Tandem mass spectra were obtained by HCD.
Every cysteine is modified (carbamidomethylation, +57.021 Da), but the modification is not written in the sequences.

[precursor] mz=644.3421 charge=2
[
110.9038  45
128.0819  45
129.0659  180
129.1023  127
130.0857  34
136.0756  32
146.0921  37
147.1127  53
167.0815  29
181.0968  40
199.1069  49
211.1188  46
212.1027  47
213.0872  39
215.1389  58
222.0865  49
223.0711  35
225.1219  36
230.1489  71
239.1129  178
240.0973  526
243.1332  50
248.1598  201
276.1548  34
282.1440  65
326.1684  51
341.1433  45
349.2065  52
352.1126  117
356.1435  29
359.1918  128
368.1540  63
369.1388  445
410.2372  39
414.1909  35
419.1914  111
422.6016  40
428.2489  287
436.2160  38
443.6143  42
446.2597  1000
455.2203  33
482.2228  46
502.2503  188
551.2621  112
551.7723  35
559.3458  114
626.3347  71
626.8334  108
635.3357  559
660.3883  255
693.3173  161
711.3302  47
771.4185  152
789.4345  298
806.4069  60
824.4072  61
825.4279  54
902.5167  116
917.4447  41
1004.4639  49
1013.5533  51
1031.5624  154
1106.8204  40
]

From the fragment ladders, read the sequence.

The uncharged mass of the precursor at m/z 644.3421 (2+) is 1286.670 Da.

With water plus a proton (19.018) as the starting point, the y ladder from the C-terminus reads:
y1 147.1127: +128.0949 = K
y2 248.1598: +101.0471 = T
y3 349.2065: +101.0467 = T
y4 446.2597: +97.0532 = P
y5 559.3458: +113.0861 = L/I
y6 660.3883: +101.0425 = T
y7 789.4345: +129.0462 = E
y8 902.5167: +113.0822 = L/I
y9 1031.5624: +129.0457 = E
Difference between MH+ and the last y ion: 256.11 = tentatively Q + Q

Partial sequence: [gap 256.11]ELETLPTTK. L = Leu or Ile.

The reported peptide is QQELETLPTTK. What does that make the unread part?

QQ accounts for the 256.11 gap (calc. 256.117).
Whole peptide: calculated 1286.672 Da, measured 1286.670.

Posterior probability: 99%
Fragment assignments:
129.1023	y1-H2O
130.0857	y1-NH3
147.1127	y1
181.0968	PT-H2O internal
199.1069	PT internal
215.1389	TL internal
225.1219	EL-H2O internal
230.1489	y2-H2O
239.1129	b2-H2O
240.0973	b2-NH3
243.1332	EL internal
248.1598	y2
349.2065	y3
368.1540	b3-H2O
369.1388	b3-NH3
428.2489	y4-H2O
446.2597	y4
482.2228	b4-NH3
559.3458	y5
635.3357	prec-H2O++
660.3883	y6
711.3302	b6-H2O
771.4185	y7-H2O
789.4345	y7
824.4072	b7-H2O
902.5167	y8
1013.5533	y9-H2O
1031.5624	y9